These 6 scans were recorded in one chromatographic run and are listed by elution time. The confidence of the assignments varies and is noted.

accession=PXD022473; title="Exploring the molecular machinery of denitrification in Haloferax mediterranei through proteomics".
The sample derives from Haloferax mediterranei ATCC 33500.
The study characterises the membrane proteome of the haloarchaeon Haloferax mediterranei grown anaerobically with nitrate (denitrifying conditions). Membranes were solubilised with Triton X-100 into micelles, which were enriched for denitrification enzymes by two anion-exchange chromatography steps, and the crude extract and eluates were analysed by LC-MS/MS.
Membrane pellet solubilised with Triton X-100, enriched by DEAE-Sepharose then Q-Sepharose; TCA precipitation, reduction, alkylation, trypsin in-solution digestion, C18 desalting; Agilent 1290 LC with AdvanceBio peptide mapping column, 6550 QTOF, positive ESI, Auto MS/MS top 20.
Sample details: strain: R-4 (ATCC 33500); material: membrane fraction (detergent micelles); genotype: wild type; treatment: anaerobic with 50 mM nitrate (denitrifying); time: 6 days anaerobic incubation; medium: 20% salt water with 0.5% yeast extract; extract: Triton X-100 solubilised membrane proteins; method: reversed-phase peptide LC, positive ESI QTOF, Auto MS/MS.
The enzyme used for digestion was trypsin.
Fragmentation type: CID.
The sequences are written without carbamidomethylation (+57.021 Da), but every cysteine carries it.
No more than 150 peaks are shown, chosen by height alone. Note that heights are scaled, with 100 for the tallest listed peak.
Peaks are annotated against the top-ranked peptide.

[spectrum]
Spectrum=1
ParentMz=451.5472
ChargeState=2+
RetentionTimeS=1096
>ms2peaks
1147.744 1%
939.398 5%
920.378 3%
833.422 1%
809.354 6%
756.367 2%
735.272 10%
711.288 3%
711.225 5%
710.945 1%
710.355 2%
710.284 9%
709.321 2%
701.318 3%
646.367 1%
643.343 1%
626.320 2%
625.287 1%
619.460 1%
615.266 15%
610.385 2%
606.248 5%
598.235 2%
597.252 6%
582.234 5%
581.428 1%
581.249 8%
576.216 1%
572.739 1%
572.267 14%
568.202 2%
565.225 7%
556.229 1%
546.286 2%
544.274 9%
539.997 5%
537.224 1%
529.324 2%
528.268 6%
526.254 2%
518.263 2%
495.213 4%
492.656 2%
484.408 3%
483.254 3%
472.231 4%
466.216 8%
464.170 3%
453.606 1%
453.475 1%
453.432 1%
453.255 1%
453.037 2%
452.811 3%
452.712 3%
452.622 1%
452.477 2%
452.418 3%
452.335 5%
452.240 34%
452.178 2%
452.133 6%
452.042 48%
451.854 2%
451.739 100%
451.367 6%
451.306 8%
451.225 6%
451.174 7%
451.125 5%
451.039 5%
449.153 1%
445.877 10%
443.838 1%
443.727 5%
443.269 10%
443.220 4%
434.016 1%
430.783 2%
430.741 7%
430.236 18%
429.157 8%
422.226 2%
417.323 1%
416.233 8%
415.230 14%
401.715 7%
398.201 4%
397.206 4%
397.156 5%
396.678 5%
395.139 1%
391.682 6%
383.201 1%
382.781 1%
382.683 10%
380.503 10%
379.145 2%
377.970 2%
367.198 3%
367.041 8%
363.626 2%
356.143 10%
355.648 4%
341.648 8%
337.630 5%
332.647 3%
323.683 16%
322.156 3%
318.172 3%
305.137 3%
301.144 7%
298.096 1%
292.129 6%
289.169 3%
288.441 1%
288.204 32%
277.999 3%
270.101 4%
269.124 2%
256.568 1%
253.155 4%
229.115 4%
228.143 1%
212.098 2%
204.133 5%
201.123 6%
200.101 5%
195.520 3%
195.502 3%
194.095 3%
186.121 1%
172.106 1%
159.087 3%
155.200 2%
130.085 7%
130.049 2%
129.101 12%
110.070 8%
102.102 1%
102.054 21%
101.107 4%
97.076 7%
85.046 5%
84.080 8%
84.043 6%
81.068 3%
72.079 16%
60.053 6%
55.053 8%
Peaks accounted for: nothing assigned
ID: not identified

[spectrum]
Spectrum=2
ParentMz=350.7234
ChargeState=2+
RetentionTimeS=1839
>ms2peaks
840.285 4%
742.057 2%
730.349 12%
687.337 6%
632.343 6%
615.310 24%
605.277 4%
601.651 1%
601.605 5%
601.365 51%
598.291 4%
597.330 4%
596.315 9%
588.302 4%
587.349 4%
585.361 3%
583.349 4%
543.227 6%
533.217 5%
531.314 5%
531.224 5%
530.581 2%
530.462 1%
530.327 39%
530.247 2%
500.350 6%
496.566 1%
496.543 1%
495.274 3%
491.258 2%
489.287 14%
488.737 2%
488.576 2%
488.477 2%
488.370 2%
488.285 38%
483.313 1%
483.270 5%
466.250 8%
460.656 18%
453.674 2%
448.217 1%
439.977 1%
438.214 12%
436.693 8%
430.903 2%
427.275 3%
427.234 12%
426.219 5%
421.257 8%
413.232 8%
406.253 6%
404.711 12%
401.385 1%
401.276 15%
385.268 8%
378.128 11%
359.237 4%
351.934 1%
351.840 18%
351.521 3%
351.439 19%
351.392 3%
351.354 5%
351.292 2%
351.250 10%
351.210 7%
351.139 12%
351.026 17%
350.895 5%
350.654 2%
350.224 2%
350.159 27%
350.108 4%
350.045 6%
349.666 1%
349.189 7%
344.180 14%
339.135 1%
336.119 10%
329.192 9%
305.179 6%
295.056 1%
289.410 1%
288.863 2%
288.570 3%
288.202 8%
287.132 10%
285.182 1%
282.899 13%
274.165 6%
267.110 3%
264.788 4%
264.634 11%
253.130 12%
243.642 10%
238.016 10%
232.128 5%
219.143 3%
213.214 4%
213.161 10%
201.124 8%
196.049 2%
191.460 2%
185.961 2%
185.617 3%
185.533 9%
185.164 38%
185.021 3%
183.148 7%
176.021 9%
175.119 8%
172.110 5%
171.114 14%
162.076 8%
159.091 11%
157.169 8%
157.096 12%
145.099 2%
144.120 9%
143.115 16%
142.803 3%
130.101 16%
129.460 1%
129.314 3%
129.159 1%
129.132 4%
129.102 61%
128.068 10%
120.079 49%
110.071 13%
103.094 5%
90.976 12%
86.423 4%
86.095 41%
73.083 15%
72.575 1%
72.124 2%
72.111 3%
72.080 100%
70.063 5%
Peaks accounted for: nothing assigned
ID: unassigned

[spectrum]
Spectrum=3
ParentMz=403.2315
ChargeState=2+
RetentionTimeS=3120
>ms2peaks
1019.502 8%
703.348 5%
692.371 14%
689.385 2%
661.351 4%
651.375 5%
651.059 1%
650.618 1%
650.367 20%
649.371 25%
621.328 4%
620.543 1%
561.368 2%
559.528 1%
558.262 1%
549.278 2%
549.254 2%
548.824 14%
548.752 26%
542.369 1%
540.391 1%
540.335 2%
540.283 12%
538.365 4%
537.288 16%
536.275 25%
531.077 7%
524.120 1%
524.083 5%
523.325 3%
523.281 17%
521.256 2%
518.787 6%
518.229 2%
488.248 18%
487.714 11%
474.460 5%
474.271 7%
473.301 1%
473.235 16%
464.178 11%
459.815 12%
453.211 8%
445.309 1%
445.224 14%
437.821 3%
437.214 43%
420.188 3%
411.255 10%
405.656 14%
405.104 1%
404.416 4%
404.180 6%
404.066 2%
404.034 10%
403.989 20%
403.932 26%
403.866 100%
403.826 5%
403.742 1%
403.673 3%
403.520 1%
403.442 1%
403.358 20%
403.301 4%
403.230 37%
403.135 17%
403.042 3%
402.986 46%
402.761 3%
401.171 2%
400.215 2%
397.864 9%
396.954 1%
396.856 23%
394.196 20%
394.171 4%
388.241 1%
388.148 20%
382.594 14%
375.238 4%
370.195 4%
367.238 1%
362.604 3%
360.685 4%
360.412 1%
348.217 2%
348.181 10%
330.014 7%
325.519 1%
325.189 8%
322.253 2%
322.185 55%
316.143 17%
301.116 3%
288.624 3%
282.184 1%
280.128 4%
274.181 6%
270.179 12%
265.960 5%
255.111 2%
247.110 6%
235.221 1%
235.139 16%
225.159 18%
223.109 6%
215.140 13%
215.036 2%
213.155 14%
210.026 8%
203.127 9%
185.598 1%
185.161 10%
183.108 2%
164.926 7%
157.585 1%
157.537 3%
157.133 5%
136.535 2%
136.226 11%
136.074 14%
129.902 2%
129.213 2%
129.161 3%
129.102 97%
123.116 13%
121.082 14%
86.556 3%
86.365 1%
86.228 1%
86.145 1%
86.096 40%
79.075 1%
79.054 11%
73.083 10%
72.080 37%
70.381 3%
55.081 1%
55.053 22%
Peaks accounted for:
322.185 y2 +FR
437.214 y3 +D
536.275 y4 +V
649.371 y5 +I
325.189 y5^2
270.179 b3 +GVI
420.188 y3-NH3
129.102 a2
403.230 precursor^2
72.080 V immonium
86.096 L/I immonium
ID: GVIVDFR (40%)

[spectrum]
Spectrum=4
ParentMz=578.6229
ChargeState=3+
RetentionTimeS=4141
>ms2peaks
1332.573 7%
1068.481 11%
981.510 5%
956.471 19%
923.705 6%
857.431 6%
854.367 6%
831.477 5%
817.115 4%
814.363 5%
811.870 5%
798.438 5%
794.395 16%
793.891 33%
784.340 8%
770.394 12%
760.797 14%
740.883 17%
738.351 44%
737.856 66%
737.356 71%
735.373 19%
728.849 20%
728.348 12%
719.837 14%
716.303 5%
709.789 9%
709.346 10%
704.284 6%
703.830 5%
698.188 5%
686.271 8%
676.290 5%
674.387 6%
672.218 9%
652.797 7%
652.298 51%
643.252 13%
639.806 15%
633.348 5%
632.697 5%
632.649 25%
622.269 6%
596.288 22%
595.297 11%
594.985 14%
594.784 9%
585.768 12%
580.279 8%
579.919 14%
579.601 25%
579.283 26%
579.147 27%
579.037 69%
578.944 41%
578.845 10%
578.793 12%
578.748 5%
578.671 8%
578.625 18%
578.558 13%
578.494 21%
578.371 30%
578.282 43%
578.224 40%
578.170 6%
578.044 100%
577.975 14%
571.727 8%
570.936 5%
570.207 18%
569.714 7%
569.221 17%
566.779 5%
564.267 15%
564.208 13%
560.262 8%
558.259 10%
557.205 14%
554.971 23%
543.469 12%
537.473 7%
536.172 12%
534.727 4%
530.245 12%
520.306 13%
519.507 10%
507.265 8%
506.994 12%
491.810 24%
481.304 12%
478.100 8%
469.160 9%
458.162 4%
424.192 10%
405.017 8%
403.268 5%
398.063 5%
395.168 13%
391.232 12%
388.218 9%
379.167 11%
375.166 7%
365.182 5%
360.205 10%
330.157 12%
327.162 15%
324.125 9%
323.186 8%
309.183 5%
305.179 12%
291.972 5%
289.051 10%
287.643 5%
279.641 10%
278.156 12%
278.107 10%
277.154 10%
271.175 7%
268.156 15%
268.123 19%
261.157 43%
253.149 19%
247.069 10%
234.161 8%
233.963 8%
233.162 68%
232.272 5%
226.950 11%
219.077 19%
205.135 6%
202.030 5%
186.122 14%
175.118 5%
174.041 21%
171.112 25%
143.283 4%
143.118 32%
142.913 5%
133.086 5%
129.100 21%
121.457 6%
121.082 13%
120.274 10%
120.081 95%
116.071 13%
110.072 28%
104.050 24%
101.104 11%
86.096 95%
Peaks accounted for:
305.179 y3 +TGK
633.348 y6 +NIT
956.471 y9 +ADH
594.784 y11^2 +MT
652.298 y12^2 +D
737.356 y14^2 +GI
793.891 y15^2 +L
261.157 b2 +FL
129.100 y1-H2O
186.122 y2-H2O
388.218 y4-H2O
728.348 y14-H2O^2
233.162 a2
86.096 L/I immonium
104.050 M immonium
110.072 H immonium
120.081 F immonium
121.082 F immonium+i
652.797 y12^2+i
728.849 y14-H2O^2+i
737.856 y14^2+i
738.351 y14^2+2i
794.395 y15^2+i
ID: FLGIDMTADHNITTGK (90%)

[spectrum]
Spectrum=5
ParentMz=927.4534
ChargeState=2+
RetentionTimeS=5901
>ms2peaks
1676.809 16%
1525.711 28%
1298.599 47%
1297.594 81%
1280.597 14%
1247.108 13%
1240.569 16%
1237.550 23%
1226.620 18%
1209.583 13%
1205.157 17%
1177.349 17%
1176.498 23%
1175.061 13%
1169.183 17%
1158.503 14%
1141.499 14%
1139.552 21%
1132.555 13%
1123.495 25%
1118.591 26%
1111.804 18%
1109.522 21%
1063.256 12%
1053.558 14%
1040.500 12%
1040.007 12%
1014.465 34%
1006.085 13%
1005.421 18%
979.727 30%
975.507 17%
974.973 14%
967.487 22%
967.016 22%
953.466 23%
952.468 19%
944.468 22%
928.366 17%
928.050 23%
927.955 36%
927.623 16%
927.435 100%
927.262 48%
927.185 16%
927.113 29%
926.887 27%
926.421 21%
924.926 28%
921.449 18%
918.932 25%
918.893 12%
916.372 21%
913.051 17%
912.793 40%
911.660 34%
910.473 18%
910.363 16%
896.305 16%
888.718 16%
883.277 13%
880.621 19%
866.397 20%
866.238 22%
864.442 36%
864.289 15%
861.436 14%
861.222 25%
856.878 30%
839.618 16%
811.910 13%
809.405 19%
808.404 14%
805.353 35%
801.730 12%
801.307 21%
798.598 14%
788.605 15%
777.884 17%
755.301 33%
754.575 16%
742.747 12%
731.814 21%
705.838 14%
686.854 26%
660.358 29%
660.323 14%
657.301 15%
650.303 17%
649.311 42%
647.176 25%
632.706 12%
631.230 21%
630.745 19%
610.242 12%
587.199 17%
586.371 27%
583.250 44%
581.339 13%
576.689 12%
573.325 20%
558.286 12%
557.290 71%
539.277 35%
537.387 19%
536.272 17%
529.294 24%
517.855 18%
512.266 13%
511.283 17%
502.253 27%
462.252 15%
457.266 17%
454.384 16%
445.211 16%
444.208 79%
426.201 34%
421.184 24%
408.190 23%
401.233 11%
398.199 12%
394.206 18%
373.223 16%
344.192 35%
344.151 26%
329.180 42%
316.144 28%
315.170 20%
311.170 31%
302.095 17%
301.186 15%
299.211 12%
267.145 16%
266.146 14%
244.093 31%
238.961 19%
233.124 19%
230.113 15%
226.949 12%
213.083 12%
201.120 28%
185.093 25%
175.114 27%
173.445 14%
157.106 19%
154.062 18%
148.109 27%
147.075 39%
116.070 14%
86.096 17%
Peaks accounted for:
573.325 y5
660.358 y6 +S
1297.594 y11
649.311 y11^2
705.838 y12^2 +I
1525.711 y13 +D
230.113 b3 +GAT
329.180 b4 +V
444.208 b5 +D
557.290 b6 +I
344.151 y3-NH3
952.468 y8-H2O
953.466 y8-NH3
1280.597 y11-NH3
311.170 b4-H2O
426.201 b5-H2O
539.277 b6-H2O
866.397 b9-H2O
1176.498 b11-H2O
301.186 a4
529.294 a6
918.932 precursor-NH3^2
86.096 L/I immonium
445.211 b5+i
1298.599 y11+i
ID: GATVDIPDDFYSLVADR (85%)

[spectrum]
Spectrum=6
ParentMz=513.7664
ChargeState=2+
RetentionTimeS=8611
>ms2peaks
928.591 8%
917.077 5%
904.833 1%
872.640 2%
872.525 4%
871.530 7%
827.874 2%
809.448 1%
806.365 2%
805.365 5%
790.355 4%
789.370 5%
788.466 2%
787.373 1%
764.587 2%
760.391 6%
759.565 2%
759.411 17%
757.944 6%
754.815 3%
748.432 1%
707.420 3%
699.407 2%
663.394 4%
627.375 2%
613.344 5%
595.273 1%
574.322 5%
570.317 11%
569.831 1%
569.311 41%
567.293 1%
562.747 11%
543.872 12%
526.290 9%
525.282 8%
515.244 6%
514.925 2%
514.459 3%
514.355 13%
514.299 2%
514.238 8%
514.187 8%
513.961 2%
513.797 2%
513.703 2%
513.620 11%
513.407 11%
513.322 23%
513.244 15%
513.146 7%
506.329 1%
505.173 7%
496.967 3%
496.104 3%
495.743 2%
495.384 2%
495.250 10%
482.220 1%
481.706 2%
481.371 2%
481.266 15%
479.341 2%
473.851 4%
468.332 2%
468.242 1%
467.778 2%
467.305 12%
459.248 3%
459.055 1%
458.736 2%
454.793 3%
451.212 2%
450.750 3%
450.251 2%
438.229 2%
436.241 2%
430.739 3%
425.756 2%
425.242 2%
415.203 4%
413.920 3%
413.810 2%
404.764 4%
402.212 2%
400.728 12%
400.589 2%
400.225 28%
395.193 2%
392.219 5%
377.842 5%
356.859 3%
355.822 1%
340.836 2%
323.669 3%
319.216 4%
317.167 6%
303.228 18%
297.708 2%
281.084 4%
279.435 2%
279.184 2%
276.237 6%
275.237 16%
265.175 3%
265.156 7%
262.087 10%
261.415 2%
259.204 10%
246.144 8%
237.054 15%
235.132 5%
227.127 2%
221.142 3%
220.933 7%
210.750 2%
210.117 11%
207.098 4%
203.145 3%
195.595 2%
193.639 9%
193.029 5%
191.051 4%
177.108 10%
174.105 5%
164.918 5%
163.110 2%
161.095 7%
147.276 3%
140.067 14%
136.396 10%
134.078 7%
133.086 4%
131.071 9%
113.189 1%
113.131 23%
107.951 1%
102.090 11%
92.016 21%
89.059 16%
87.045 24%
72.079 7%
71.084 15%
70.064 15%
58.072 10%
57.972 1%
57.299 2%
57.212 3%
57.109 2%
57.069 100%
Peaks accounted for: nothing assigned
ID: unassigned